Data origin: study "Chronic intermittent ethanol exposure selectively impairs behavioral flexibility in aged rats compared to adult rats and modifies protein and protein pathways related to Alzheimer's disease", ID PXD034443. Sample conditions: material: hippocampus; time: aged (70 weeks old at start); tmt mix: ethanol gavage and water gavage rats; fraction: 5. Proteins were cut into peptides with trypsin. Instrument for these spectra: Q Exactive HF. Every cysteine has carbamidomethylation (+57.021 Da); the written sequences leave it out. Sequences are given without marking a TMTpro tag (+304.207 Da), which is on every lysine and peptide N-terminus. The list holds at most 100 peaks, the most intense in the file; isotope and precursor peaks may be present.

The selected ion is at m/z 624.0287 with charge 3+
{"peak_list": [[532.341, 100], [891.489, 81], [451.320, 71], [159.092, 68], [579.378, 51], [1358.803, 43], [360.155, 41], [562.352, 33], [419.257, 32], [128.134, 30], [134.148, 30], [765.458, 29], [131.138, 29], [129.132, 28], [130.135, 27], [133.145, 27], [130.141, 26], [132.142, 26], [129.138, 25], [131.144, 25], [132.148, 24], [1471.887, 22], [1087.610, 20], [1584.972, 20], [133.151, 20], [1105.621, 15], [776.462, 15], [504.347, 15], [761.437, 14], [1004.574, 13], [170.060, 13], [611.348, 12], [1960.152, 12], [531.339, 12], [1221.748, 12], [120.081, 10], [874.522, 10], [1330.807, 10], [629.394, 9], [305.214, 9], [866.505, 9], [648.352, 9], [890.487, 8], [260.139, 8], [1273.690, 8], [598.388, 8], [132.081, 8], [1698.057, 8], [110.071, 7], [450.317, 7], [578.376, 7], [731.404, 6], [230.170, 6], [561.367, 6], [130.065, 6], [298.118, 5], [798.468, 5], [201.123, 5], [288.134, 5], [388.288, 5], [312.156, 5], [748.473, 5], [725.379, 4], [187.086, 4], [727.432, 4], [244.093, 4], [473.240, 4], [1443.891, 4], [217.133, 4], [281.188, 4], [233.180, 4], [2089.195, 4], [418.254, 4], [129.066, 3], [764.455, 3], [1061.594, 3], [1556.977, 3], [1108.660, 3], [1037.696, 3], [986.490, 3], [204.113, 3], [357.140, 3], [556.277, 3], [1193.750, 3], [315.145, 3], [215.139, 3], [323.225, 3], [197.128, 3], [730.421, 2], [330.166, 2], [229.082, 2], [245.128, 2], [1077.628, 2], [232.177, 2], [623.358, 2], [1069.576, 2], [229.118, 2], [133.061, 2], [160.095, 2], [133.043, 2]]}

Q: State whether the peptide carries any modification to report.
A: No, none to report.

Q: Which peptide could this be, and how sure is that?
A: NLPFDLTWQK
Chance of being right: 99%
Runners-up: none

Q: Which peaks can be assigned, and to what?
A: y1 (451.320), y2 (579.378), y3 (765.458), y4 (866.505), b1 (419.257), b2 (532.341), b3 (629.394), b4 (776.462), b5 (891.489), b6 (1004.574), b7 (1105.621), y2-H2O (561.367), y2-NH3 (562.352), b7-H2O (1087.610), b8-H2O (1273.690), a2 (504.347), a7 (1077.628), LT-H2O internal (197.128), DL-CO internal (201.123), LT internal (215.139), PF-CO internal (217.133), DL internal (229.118), PF internal (245.128), TW-CO internal (260.139), TW internal (288.134), DLT-H2O internal (312.156), WQ internal (315.145), DLT internal (330.166), PFD internal (360.155), LPFD internal (473.240), immonium F (120.081), immonium W (159.092), tag ion (305.214), reporter ion (128.134), reporter ion (129.132), reporter ion (129.138), reporter ion (130.135), reporter ion (130.141), reporter ion (131.138), reporter ion (131.144), reporter ion (132.142), reporter ion (132.148), reporter ion (133.145), reporter ion (133.151), reporter ion (134.148), immonium W isotope (160.095)

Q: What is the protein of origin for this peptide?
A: Myelin expression factor 2 (Myef2, A0A0G2K402), residues 520 to 529; the same sequence is also encoded elsewhere (other genes: 2).